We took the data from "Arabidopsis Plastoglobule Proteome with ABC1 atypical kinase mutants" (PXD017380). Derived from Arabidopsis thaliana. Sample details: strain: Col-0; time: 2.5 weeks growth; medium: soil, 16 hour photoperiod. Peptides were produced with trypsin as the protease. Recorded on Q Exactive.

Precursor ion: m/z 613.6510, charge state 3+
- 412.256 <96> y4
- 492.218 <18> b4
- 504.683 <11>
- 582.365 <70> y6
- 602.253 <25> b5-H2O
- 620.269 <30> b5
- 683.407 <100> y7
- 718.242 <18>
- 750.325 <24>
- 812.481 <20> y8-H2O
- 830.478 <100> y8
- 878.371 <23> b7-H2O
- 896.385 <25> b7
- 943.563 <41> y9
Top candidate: QAYEQFEIFTGLPAPK
Estimated probability: 90%
Precursor mass error: +3.3 ppm
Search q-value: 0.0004
Neutral mass: 1837.931 Da